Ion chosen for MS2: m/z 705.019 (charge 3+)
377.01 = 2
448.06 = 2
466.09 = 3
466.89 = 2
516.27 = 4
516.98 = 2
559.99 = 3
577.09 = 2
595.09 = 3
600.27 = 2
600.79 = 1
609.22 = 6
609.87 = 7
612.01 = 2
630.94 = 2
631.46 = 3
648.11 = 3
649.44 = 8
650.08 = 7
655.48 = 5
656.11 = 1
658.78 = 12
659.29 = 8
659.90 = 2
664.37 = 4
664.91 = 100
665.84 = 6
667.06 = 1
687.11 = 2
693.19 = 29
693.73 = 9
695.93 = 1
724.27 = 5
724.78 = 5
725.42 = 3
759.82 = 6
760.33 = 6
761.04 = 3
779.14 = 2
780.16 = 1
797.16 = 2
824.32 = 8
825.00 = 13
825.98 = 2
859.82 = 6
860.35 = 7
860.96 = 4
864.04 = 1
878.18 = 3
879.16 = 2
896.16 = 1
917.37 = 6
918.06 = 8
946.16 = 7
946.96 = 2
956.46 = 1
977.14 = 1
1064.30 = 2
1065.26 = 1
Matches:
  LAGKPTHINVSVVMAEADGTC, 99%
Calculated monoisotopic mass: 2112.0344 Da | Share of listed intensity explained: 37% | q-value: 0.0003 | Protein match: Immunoglobulin alpha-2 heavy chain (P0DOX2) | Position in protein: 434-454
Ions assigned:
ion	m/z
y5	466.09
y6	595.09
b10^2	516.27
b11^2	559.99
b19^2	946.16
b20^3	664.91
b13^2 or b20-H2O^3	658.78

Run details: The sample is from Homo sapiens. Digestion protease: trypsin. Spectra from LTQ Orbitrap Velos. Fragment masses are of low resolution, good to about 0.5 m/z.